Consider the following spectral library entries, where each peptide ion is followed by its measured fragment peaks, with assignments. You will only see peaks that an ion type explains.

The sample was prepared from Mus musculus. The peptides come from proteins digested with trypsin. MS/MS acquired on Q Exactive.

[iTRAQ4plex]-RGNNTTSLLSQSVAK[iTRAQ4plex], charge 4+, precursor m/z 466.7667
101.071 6 Imm-Q
145.109 13 tag ion
173.128 5 SL-CO internal
198.087 5 NT-H2O internal
201.123 4 SL internal
216.098 6 NT internal
291.215 55 y(1)+
335.181 5 b(5)-H2O++
344.187 9 b(5)++
362.252 100 y(2)+
385.705 15 b(6)-H2O++
394.710 12 b(6)++
416.213 8 LSQS internal
429.221 62 b(7)-H2O++
438.226 47 b(7)++
461.320 23 y(3)+
485.763 26 b(8)-H2O++
494.768 22 b(8)++
530.342 5 y(4)-H2O+
548.353 30 y(4)+
551.311 6 b(9)++
585.821 7 b(10)-H2O++
594.827 4 b(10)++
659.385 8 y(5)-NH3+
770.403 4 b(6)-H2O+
847.452 6 a(7)+
857.435 23 b(7)-H2O+
875.446 22 b(7)+
960.535 14 a(8)+
988.530 18 b(8)+
1073.615 4 a(9)+
1101.613 4 b(9)+
Estimated probability: 99%

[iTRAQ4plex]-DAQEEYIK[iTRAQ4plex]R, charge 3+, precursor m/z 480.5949
101.071 13 Imm-Q
102.055 22 Imm-E
112.087 7 Imm-R-NH3
136.076 51 Imm-Y
145.109 31 tag ion
158.093 13 y(1)-NH3+
175.119 100 y(1)+
200.103 12 AQ internal
258.109 7 QE internal
260.136 53 b(1)+
303.179 10 a(2)+
331.174 25 b(2)+
362.235 58 y(4)++
417.752 11 y(5)-H2O++
426.757 30 y(5)++
430.290 27 y(2)-NH3+
431.238 19 a(3)+
447.317 19 y(2)+
459.233 64 b(3)+
474.923 7 prec-NH3+++
491.278 14 y(6)++
543.375 14 y(3)-NH3+
546.302 11 y(7)-H2O++
546.796 32 y(7)-NH3++
555.308 15 y(7)++
560.401 20 y(3)+
588.276 51 b(4)+
590.827 51 y(8)++
689.324 7 a(5)+
706.440 12 y(4)-NH3+
717.318 44 b(5)+
723.465 30 y(4)+
852.508 23 y(5)+
880.381 11 b(6)+
981.550 27 y(6)+
Estimated probability: 99%

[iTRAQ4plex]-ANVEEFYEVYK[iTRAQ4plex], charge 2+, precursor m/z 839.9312
120.081 8 Imm-F
136.076 25 Imm-Y
145.109 32 tag ion
186.124 6 NV-CO internal
188.151 17 a(1)+
214.119 4 NV internal
216.146 22 b(1)+
229.118 4 VE internal
241.082 3 EE-H2O internal
259.093 10 EE internal
277.118 4 EF internal
283.144 8 FY-CO internal
291.215 81 y(1)+
293.113 15 YE internal
302.194 8 a(2)+
311.139 7 FY internal
330.189 65 b(2)+
343.161 4 NVE internal
358.160 3 VEE internal
388.150 5 EEF-H2O internal
392.183 4 YEV internal
401.263 47 a(3)+
406.160 7 EEF internal
422.172 4 EFY-H2O internal
429.258 49 b(3)+
440.181 11 EFY internal
454.278 100 y(2)+
472.204 3 NVEE internal
530.305 7 a(4)+
553.347 35 y(3)+
558.301 40 b(4)+
569.225 6 EEFY internal
659.350 6 a(5)+
664.380 7 y(4)-H2O+
682.390 20 y(4)+
687.344 52 b(5)+
806.421 7 a(6)+
834.412 28 b(6)+
845.454 18 y(5)+
969.478 3 a(7)+
992.524 12 y(6)+
997.478 8 b(7)+
1103.551 3 y(7)-H2O+
1121.566 7 y(7)+
1126.519 9 b(8)+
1250.609 10 y(8)+
1463.719 3 y(10)+
Estimated probability: 99%

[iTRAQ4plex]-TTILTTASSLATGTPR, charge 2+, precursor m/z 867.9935
145.109 28 tag ion
158.092 12 y(1)-NH3+
175.119 53 y(1)+
218.162 35 a(1)+
246.156 46 b(1)+
255.145 39 y(2)-NH3+
272.172 29 y(2)+
319.210 9 a(2)+
329.195 37 b(2)-H2O+
347.205 98 b(2)+
430.237 8 y(4)+
432.294 59 a(3)+
442.278 30 b(3)-H2O+
460.289 99 b(3)+
531.287 11 y(5)+
545.378 10 a(4)+
573.374 35 b(4)+
602.326 10 y(6)+
656.411 22 b(5)-H2O+
715.409 9 y(7)+
757.459 13 b(6)-H2O+
802.441 18 y(8)+
889.474 34 y(9)+
960.507 38 y(10)+
1061.559 55 y(11)+
1144.597 11 y(12)-H2O+
1162.606 100 y(12)+
1186.685 12 b(11)-H2O+
1257.682 11 y(13)-H2O+
1275.690 71 y(13)+
1388.775 16 y(14)+
1445.792 9 b(14)-H2O+
1489.822 20 y(15)+
Estimated probability: 99%